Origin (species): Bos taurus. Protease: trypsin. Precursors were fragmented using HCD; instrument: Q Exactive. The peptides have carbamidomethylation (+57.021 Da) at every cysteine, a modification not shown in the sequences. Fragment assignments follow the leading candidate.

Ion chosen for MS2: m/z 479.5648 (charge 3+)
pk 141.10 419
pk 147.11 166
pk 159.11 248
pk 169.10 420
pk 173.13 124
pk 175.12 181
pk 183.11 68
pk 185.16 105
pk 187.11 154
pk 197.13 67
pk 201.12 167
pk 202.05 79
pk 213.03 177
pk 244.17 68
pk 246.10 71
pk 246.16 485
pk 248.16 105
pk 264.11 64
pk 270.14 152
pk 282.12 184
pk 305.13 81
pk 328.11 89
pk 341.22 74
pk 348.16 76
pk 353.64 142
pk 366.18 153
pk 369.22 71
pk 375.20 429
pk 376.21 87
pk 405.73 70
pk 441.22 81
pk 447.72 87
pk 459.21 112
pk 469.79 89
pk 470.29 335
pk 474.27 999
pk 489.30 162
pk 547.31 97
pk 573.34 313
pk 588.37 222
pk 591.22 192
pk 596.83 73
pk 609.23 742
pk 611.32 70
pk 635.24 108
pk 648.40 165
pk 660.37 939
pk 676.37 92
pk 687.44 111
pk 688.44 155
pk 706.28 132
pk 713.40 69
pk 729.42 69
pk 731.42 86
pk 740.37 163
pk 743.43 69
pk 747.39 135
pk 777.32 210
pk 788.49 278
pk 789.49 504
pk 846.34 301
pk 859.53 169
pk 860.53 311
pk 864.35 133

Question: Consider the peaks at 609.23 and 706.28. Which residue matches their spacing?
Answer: Gap 97.05: proline (P), residue mass 97.05.

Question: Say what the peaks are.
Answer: 175.12 y1 | 246.16 y2 | 375.20 y3 | 474.27 y4 | 573.34 y5 | 660.37 y6 | 282.12 b3 | 609.23 b6 | 706.28 b7 | 353.64 b7²⁺ | 777.32 b8 | 864.35 b9 | 713.40 y7-H2O | 405.73 y8-H2O²⁺ | 264.11 b3-H2O | 591.22 b6-H2O | 846.34 b9-H2O | 141.10 int. PA-CO | 159.11 int. SV-CO | 169.10 int. PA | 187.11 int. SV | 328.11 int. PDD

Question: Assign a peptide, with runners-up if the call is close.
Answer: GSHPDDPASVVEAR
Confidence: near certain, 99%
Other candidates: none found

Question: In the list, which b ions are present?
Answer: b3, b6, b7, b8 and b9.

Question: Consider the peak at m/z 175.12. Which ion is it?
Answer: m/z 175.12 is due to y1, that is, the last residue (R), charge 1+.

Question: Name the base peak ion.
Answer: m/z 474.27 is y4: the last 4 residues (VEAR), charge 1+.